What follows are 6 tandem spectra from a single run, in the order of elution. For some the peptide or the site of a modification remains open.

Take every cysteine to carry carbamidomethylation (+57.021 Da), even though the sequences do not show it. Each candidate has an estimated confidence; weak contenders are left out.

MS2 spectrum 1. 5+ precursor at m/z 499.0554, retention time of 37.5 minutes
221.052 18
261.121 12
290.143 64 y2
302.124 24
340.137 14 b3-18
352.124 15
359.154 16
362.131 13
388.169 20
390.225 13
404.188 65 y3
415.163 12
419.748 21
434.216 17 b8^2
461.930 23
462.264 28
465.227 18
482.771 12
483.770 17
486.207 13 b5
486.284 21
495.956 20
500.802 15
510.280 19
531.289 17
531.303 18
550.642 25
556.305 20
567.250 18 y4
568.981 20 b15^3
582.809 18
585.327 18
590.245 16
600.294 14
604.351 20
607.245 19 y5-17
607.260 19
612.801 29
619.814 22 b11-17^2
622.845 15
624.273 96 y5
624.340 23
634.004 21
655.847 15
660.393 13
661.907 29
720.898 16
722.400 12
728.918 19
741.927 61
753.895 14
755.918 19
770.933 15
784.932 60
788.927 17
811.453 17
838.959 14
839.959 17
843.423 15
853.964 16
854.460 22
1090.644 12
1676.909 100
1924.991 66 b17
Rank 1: GYHGAPQRPYKPRPVYGYNDR - 90%
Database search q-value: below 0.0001
Source protein: Uncharacterized protein (SAMN05444388_11023, A0A1M5SJM9)
Protein's organism: Flavobacterium johnsoniae

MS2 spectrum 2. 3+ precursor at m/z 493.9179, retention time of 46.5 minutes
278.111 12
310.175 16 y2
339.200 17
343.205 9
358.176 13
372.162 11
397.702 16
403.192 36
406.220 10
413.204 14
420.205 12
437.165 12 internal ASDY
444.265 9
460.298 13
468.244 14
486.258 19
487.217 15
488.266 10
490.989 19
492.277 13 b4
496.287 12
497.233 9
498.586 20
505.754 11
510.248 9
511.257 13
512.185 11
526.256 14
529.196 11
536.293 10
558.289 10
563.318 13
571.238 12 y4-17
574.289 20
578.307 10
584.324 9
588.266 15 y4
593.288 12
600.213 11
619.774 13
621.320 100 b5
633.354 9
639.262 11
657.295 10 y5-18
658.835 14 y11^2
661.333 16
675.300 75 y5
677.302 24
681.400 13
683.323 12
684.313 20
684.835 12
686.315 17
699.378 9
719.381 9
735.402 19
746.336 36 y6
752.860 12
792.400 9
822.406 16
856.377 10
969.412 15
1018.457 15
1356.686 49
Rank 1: YKVTELASDYYK - 99%
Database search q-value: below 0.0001
Source protein: Cytochrome c peroxidase (SAMN05444388_102589, A0A1M6WM85)
Protein's organism: Flavobacterium johnsoniae

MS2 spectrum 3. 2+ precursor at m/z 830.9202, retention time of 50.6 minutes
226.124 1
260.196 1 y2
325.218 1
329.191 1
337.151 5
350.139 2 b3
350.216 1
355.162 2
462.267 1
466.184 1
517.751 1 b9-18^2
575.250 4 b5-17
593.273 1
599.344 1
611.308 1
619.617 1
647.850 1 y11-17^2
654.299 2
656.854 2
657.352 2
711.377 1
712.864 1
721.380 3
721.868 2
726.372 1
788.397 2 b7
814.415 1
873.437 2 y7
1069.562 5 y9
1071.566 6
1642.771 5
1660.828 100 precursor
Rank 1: GYENKPVYTFSDLK - 90%
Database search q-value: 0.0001
Source protein: Pectate lyase (BKM63_19820, A0A1J7BNB4)
Protein's organism: Flavobacterium johnsoniae

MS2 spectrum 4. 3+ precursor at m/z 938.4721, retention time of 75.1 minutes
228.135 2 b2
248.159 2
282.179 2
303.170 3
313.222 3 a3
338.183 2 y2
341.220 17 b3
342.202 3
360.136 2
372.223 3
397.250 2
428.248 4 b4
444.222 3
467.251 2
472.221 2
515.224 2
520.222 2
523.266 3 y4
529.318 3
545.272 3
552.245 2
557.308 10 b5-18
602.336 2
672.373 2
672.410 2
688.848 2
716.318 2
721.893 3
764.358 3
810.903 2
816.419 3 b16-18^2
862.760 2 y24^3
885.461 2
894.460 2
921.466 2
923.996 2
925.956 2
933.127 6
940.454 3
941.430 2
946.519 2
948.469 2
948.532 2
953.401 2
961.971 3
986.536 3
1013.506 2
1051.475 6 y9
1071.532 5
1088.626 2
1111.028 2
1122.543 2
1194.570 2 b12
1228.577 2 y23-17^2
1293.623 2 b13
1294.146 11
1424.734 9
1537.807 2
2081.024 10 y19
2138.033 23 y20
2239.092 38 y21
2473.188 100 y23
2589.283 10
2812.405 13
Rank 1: NLISFTGGSSTEVDKLIGNDELGQYR - 90%
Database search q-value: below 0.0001
Source protein: Hypothetical lipoprotein (Fjoh_1698, A5FJ83)
Protein's organism: Flavobacterium johnsoniae

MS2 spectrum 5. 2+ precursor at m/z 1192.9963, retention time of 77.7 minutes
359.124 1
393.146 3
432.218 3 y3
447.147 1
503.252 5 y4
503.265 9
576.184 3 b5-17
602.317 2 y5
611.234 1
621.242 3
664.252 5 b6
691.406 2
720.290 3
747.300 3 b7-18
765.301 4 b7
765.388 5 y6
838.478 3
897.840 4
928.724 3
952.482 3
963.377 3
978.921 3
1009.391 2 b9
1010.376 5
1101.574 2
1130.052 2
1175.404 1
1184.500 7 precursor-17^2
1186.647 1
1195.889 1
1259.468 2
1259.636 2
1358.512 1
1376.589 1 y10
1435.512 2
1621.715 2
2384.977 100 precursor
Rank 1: AENDYATEDFM(+15.99)MWYVAEQR - 50%; AENDYATEDFMM(+15.99)WYVAEQR - 35%
Source protein: Ferritin (SAMN05444388_109126, A0A1M5S586)
Protein's organism: Flavobacterium johnsoniae

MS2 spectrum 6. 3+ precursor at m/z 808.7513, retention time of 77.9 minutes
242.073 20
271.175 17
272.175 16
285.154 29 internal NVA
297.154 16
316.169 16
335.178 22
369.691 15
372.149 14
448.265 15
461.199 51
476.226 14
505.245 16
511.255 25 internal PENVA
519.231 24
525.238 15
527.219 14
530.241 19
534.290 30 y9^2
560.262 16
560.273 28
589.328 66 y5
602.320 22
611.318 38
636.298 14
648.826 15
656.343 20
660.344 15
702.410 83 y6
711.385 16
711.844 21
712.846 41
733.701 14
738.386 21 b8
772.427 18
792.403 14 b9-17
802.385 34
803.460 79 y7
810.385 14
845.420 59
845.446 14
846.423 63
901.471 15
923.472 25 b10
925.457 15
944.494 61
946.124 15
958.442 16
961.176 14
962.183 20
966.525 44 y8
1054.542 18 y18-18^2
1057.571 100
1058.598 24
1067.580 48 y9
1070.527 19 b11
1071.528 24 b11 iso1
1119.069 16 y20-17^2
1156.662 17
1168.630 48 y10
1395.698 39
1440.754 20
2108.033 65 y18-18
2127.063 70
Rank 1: AVGAPENVANFWTTYTLQNTVK - 90%
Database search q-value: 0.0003
Source protein: Iron complex outermembrane recepter protein (SAMN05444388_10524, A0A1M5NJI6)
Protein's organism: Flavobacterium johnsoniae
Looks chimeric with: ASSSQVLVFSYIGMK/2 at m/z 808.92, with b5 461.20; y7 845.42; y8 944.49; y9 1057.57

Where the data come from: Species of origin: Flavobacterium johnsoniae. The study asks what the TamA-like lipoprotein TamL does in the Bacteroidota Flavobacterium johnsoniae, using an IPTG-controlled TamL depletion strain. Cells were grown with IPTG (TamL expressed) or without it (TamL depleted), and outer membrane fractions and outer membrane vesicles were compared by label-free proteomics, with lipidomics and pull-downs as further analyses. The sample: medium: CYE medium. The protease here was trypsin. The peptides were measured on timsTOF Pro.